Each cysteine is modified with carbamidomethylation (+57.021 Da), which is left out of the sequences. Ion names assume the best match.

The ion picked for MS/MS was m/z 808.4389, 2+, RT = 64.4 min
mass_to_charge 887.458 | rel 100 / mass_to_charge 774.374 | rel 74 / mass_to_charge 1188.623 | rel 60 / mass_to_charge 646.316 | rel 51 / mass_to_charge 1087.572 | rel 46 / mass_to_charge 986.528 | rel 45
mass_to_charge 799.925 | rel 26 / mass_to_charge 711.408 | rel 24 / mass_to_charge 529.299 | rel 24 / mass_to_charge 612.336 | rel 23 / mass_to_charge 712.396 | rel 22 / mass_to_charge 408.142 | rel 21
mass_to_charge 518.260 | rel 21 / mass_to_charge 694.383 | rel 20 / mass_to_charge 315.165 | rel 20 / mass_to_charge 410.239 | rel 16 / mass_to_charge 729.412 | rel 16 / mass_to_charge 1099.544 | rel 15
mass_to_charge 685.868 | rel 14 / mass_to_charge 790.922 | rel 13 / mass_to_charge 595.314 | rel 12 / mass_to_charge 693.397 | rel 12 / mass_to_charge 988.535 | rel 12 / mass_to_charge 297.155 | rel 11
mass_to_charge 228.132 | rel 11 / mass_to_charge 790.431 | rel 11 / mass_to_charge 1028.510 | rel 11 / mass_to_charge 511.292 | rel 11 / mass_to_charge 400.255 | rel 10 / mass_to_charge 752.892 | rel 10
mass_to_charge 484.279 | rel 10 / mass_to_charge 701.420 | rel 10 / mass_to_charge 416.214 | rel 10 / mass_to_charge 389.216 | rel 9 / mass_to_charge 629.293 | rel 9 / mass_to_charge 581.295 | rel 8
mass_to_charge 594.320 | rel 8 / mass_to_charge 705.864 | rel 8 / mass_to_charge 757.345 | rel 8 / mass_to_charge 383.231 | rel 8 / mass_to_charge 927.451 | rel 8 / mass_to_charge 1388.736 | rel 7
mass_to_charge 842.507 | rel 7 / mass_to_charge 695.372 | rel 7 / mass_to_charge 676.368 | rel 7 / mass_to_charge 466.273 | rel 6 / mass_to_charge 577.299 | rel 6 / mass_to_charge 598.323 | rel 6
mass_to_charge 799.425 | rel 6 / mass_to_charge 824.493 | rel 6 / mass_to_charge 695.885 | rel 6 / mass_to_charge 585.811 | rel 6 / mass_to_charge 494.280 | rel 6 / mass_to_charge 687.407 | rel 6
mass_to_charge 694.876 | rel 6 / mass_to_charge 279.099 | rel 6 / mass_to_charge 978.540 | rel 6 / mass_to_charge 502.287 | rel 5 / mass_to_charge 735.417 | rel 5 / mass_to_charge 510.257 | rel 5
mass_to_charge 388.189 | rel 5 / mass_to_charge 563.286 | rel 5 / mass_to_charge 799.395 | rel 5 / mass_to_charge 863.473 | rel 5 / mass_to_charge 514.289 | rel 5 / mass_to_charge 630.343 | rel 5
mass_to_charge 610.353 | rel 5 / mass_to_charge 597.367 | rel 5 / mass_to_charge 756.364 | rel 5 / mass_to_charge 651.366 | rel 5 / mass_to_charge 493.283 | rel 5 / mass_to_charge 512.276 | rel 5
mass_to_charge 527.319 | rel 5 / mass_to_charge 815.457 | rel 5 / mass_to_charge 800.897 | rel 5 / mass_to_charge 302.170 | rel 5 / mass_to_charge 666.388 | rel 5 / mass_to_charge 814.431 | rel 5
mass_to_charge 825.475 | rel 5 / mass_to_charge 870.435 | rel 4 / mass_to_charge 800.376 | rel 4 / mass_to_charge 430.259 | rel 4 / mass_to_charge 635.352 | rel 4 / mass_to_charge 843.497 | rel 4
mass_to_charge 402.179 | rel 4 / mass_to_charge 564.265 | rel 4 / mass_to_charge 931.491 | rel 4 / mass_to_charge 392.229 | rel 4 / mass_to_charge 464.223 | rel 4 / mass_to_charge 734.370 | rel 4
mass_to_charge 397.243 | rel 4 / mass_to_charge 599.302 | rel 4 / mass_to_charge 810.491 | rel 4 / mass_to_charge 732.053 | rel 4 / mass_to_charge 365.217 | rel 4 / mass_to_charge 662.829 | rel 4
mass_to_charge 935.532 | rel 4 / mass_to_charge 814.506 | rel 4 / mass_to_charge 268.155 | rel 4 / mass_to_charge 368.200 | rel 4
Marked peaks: y3 +VDR 389.22; y4 +E 518.26; y5 +Q 646.32; y6 +Q 774.37; y7 +L 887.46; y8 +V 986.53; y9 +T 1087.57; y10 +T 1188.62; y11^2+ +L 651.37; y12 +S 1388.74; y12^2+ 694.88; b2 +LN 228.13; b3 +S 315.17; b5 +LT 529.30; b6 +T 630.34; b7 +V 729.41; b8 +L 842.51; y5-17 629.29; y6-18 756.36; y6-17 757.35; y7-17 870.44; y10-18^2+ 585.81; y12-18^2+ 685.87; b3-18 297.16; b4-18 410.24; b5-18 511.29; b5-17 512.28; b6-18 612.34; b7-18 711.41; b7-17 712.40; b8-18 824.49; b8-17 825.48; a7 701.42; a8 814.51; prec-18^2+ 799.43; prec-17^2+ 799.93; internal SLT 302.17; internal NSLT 416.21; y12^2+ isotope 695.37
Leading candidate: LNSLTTVLQQEVDR (0.99)
Modified residues: none
Molecular formula: C68H118N20O25
Calculated monoisotopic mass: 1614.8577 Da
Matched intensity: 65%
Bonds covered: 10 of 13
Precursor neutral mass: 1614.863 Da

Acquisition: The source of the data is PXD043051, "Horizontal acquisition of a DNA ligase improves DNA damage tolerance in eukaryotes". The sample under study is from Adineta vaga. Sample details: material: whole animal soluble protein extract. Proteins were subjected to digestion with trypsin. Spectrometer: timsTOF Pro.